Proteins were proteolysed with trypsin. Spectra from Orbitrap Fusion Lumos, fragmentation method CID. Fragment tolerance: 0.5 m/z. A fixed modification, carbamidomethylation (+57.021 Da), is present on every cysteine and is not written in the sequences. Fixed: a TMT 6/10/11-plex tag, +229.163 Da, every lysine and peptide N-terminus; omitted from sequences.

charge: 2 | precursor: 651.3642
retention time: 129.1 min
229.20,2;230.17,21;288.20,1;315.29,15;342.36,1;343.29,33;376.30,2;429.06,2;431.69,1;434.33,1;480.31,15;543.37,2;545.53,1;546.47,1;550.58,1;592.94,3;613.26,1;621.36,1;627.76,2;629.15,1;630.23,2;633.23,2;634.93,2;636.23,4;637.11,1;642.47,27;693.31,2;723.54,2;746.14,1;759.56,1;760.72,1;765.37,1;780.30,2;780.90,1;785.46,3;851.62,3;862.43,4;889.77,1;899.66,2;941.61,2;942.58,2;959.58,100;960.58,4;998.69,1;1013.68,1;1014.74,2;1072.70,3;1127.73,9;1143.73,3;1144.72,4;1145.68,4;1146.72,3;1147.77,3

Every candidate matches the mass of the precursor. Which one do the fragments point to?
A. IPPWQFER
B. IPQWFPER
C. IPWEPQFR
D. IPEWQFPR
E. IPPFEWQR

Candidate A: IPPWQFER.

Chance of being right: 99%
Matched peaks:
a1	315.29
b1	343.29
y7 2+	480.31
precursor-H2O 2+	642.47
b4	723.54
b5	851.62
y6	862.43
y7-H2O	941.61
y7-NH3	942.58
y7	959.58
y7 iso1	960.58
b6	998.69
b7	1127.73